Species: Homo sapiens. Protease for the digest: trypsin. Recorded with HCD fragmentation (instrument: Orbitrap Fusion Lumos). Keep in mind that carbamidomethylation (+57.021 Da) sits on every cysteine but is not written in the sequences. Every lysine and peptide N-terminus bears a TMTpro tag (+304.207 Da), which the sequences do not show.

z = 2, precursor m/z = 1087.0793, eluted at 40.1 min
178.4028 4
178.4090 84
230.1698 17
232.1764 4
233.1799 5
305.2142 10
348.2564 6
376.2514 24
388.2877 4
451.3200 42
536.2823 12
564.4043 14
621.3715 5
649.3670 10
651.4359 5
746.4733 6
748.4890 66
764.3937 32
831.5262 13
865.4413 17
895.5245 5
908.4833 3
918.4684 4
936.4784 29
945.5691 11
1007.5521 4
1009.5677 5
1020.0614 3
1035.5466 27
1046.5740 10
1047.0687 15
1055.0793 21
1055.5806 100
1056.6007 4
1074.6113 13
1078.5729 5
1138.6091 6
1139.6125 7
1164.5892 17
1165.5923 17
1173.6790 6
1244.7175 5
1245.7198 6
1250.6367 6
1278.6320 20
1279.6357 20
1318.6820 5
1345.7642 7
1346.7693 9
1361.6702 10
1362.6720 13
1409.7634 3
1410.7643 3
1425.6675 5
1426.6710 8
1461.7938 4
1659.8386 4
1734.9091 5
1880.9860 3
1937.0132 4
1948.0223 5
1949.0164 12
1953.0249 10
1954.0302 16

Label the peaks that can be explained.
451.32 [y1], 564.40 [y2], 651.44 [y3], 748.49 [y4], 895.52 [y5], 1009.57 [y6], 1138.61 [y7], 1409.76 [y10], 376.25 [b1], 536.28 [b2], 649.37 [b3], 764.39 [b4], 865.44 [b5], 936.48 [b6], 1035.55 [b7], 1164.59 [b8], 1278.63 [b9], 1425.67 [b10], 831.53 [y5-CH4SO], 945.57 [y6-CH4SO], 1074.61 [y7-CH4SO], 1173.68 [y8-CH4SO], 1244.72 [y9-CH4SO], 1345.76 [y10-CH4SO], 918.47 [b6-H2O], 1361.67 [b10-CH4SO], 348.26 [a1], 621.37 [a3], 908.48 [a6], 1007.55 [a7], 1250.64 [a9], 1055.08 [precursor-CH4SO^2+], 1078.57 [precursor-NH3^2+], 305.21 [whole tag], 1139.61 [y7 isotope], 1165.59 [b8 isotope], 1245.72 [y9-CH4SO isotope], 1279.64 [b9 isotope], 1346.77 [y10-CH4SO isotope], 1362.67 [b10-CH4SO isotope], 1410.76 [y10 isotope], 1426.67 [b10 isotope]

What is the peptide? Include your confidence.
ACLDTAVENM[+15.9949]PSLK
Certainty: confident

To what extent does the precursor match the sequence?
The theoretical m/z is 1087.0781, which gives an error of +1.1 ppm.